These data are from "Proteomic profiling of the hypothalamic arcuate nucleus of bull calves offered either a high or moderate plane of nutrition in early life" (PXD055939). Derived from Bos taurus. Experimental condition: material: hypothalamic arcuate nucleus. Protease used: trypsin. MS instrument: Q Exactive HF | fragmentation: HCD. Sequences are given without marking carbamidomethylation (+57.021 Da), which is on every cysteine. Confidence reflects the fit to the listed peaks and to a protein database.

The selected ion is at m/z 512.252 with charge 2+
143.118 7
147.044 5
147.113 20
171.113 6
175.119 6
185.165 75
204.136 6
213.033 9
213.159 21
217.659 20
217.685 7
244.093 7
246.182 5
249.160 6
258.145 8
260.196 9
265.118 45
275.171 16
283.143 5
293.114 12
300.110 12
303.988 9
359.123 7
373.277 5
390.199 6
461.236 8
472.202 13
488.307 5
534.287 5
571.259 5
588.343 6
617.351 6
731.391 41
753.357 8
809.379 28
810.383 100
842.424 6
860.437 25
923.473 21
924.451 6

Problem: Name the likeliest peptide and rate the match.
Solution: YENEDLIK (confident)

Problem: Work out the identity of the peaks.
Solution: 147.113 = y1, 260.196 = y2, 373.277 = y3, 488.307 = y4, 617.351 = y5, 731.391 = y6, 860.437 = y7, 293.114 = b2, 842.424 = y7-H2O, 265.118 = a2, 472.202 = internal-NEDL

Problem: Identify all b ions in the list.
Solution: b2.

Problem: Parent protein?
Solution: Coiled-coil domain-containing protein 25 (CCDC25, Q3SZX8), residues 24 to 31.